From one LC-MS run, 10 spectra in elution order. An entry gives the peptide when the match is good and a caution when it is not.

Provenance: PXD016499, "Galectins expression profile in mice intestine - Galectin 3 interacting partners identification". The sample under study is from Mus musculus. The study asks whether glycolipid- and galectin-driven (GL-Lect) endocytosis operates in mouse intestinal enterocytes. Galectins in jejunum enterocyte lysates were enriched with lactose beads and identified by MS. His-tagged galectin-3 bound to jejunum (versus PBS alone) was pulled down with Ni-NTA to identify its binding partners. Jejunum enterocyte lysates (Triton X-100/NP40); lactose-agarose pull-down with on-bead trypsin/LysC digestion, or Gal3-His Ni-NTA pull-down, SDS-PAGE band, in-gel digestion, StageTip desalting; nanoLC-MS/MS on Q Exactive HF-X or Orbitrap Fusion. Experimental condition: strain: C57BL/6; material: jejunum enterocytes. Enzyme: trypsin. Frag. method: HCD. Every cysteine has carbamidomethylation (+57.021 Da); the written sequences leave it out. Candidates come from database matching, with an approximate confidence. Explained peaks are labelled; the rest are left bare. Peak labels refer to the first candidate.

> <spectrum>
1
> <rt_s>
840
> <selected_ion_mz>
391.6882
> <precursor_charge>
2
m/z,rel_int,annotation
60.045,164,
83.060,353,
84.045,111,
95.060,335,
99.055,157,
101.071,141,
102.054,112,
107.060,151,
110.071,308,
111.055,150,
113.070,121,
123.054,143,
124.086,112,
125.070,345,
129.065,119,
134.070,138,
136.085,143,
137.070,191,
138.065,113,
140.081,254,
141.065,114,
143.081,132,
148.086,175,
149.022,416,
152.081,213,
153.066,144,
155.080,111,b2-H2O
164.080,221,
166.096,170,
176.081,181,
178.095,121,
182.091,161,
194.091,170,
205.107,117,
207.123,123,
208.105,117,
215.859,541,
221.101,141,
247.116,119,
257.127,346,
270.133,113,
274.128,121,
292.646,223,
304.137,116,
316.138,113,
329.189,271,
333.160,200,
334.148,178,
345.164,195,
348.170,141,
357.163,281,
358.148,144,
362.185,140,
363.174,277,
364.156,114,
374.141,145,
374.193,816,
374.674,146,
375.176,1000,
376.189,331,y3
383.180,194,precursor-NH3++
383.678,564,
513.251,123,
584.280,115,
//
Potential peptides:
  TAYANDK | possible

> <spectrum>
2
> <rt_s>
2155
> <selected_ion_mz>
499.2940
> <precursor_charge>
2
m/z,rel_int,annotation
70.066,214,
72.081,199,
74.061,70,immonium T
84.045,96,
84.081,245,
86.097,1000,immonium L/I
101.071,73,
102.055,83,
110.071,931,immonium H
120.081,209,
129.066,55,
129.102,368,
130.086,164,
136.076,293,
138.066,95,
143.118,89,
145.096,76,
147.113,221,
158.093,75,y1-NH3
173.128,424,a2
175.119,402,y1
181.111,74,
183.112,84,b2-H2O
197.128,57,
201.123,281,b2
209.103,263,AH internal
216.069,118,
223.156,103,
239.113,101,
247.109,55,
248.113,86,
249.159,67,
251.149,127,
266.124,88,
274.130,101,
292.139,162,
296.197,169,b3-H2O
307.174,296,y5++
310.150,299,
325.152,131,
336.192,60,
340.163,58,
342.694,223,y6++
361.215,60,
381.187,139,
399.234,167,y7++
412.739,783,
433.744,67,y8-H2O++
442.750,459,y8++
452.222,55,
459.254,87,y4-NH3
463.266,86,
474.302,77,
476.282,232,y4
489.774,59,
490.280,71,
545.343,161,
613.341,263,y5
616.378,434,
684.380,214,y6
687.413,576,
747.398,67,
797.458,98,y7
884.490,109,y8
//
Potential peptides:
  ISLAHSLTR | confident
Elemental formula: C43H76N14O13 | Stretches of unproven order: S6-T8

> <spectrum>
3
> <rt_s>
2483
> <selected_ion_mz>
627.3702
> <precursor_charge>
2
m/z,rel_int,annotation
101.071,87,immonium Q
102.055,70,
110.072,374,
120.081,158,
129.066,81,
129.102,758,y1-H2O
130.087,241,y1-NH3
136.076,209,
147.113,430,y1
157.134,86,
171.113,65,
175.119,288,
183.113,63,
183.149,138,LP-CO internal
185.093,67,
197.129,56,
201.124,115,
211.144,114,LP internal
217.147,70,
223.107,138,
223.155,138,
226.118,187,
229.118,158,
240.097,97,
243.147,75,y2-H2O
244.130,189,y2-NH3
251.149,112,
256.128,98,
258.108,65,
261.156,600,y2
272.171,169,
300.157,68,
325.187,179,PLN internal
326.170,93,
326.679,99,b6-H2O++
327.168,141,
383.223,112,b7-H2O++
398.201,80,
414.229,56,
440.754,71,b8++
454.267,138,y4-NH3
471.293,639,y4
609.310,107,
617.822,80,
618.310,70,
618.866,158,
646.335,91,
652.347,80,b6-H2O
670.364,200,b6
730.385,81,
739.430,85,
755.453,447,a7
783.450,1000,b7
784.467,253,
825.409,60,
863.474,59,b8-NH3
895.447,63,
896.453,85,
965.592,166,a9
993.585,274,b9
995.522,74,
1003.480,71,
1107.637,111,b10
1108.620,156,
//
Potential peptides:
  RQGNLTLPLNK | confident
Elemental formula: C54H96N18O16 | Stretches of unproven order: R1-T6

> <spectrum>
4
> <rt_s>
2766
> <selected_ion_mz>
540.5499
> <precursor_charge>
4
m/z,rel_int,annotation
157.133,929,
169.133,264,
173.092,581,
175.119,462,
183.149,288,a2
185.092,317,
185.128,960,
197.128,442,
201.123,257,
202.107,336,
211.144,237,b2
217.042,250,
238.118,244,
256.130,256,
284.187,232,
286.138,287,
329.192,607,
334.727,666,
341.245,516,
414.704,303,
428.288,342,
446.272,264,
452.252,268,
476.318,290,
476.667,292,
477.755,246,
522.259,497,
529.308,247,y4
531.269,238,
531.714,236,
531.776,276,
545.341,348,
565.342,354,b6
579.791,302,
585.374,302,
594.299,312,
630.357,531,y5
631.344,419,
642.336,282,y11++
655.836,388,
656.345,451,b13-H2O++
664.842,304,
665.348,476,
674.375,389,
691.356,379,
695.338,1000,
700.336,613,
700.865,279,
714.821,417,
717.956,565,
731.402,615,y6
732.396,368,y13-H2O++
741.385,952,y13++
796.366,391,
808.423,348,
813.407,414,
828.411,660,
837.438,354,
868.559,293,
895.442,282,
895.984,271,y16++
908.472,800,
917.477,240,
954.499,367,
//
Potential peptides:
  IPSAPVIPTHQTSVTTERPK | probable
Elemental formula: C95H159N27O30 | Stretches of unproven order: I1-P2, S3-A4, P5-V6, P8-T9, H10-V14, E17-K20

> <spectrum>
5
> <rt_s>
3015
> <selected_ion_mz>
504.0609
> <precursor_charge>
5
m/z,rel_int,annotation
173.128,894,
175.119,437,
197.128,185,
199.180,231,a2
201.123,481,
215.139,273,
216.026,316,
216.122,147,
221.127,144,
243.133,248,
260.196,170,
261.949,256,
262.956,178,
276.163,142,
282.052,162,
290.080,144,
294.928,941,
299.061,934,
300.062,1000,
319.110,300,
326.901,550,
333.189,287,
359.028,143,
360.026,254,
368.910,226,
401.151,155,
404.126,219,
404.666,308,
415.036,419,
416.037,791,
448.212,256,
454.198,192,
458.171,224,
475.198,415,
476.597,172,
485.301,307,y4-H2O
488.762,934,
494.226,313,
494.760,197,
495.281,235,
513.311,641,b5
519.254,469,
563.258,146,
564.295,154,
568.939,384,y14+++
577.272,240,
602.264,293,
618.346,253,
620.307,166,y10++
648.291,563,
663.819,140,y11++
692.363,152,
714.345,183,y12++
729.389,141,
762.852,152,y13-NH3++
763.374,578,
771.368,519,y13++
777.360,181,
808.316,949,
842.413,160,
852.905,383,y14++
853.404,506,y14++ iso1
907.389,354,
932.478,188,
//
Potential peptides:
  LLQTGVSLYNTSHGFHEEEVKK | probable
Elemental formula: C112H174N30O36 | Stretches of unproven order: L1-G5, V6-L8, H13-K22

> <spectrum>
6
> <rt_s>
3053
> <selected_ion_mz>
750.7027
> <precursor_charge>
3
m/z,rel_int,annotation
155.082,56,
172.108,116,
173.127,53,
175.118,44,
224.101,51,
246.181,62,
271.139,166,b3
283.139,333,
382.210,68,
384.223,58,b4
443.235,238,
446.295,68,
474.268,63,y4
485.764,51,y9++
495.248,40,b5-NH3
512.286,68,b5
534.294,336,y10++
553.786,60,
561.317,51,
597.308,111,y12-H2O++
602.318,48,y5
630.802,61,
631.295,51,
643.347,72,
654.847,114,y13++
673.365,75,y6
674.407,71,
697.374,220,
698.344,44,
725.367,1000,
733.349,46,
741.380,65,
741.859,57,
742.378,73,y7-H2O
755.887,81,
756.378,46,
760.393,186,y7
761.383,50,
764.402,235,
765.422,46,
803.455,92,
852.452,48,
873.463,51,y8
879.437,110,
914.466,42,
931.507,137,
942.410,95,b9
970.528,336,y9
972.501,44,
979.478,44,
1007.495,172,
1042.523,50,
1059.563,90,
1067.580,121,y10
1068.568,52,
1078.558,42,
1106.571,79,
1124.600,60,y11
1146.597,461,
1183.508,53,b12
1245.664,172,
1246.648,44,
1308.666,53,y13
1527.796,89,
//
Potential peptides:
  AAQLQGDEEPSGPPLSAQAQQK | confident
Elemental formula: C94H152N28O36 | Stretches of unproven order: A1-Q3, G6-E9, P10-S11, A19-K22
Probably co-isolated: RGAGTPGQPGQVSQQELDTVVK, charge 3, m/z 751.39; its peaks: 246.181 is y2 | 443.235 is b5 | 446.295 is y4 | 674.407 is y6 | 725.367 is b8 | 879.437 is b10 | 931.507 is y8 | 1007.495 is b11 | 1059.563 is y9 | 1106.571 is b12 | 1146.597 is y10 | 1245.664 is y11 | 1527.796 is y14

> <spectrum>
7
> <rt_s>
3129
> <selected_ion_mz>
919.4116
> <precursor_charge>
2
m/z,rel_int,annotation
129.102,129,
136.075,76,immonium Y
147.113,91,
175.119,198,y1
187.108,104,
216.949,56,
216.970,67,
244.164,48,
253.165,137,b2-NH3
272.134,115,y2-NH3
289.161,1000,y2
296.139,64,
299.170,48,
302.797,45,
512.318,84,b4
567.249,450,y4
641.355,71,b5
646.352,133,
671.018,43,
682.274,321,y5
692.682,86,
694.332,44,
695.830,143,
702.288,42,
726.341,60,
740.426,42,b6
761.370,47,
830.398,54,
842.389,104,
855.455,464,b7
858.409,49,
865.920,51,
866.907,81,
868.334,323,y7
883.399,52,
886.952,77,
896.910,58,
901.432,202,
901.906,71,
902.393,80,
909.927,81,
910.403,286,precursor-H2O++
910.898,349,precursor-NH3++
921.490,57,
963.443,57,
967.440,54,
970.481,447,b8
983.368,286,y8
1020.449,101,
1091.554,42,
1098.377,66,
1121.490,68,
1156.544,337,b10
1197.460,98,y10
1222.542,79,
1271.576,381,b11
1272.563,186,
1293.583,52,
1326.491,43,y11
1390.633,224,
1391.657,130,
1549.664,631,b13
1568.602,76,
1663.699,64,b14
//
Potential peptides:
  IRLEEVDDADDYDNR | confident
Elemental formula: C75H116N22O32 | Stretches of unproven order: I1-E4, A9-D10, Y12-D13

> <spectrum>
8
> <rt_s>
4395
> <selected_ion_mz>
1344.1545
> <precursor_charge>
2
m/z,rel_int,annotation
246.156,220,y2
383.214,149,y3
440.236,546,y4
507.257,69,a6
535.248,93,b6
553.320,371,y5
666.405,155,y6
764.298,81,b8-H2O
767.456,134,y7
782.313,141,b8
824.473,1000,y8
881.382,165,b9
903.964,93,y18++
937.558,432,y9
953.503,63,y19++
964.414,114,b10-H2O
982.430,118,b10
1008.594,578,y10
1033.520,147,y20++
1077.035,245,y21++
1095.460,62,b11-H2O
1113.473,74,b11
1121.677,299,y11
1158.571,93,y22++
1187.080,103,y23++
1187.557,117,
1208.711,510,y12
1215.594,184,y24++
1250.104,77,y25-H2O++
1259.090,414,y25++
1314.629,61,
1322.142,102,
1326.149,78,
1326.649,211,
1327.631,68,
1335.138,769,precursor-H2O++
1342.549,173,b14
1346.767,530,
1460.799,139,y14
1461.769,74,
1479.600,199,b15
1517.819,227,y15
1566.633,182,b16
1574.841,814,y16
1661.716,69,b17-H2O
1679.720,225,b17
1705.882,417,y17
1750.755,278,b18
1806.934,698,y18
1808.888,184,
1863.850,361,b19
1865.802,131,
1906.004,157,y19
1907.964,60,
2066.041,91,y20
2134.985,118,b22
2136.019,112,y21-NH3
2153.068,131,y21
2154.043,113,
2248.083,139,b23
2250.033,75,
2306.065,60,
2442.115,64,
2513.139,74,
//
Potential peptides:
  AVSGGYSCVTMGGDHSLAIGTIIGHAR | confident
Elemental formula: C113H183N35O37S2 | Stretches of unproven order: A1-V2, A26-R27

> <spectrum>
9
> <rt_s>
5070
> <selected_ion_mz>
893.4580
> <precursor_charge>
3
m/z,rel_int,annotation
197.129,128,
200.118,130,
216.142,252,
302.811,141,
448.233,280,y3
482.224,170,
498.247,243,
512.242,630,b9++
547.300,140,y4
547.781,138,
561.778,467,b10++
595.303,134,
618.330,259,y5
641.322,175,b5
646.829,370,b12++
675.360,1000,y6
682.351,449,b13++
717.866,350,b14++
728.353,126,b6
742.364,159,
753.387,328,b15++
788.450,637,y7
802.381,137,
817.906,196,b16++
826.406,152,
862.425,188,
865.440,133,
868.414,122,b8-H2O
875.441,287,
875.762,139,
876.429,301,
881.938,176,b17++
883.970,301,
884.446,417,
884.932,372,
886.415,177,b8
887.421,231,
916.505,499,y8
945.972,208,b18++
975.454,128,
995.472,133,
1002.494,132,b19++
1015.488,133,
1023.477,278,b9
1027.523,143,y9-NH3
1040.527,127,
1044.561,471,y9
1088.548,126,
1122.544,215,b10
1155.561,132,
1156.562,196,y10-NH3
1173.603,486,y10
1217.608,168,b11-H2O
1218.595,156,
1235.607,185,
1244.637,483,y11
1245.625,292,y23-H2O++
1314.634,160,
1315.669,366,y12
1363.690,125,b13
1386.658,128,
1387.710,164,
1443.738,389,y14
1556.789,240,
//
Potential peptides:
  AVFWHSSAHVLGAAAEQQLGAVLCR | confident
Elemental formula: C119H184N36O33S | Stretches of unproven order: A1-H5, S7-A8, L23-R25

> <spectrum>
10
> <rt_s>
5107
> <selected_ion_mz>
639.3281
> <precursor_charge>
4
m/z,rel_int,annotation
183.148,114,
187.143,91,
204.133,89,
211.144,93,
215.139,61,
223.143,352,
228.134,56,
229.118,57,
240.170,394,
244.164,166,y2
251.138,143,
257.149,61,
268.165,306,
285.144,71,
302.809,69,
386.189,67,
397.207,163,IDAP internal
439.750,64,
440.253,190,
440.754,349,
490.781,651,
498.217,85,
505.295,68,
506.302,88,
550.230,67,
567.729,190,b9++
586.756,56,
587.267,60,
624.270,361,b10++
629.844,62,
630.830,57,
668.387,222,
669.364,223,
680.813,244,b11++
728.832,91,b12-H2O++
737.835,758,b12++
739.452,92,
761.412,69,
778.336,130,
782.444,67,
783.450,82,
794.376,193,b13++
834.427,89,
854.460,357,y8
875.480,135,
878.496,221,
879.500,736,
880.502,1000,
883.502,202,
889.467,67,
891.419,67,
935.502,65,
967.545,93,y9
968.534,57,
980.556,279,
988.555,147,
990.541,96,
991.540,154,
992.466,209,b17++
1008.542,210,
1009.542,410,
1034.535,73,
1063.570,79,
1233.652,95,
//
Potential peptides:
  HTQHREDDDLLNLIDAPDVLPK | probable
Elemental formula: C110H176N32O38 | Stretches of unproven order: H1-D9, D15-P17, D18-L20, P21-K22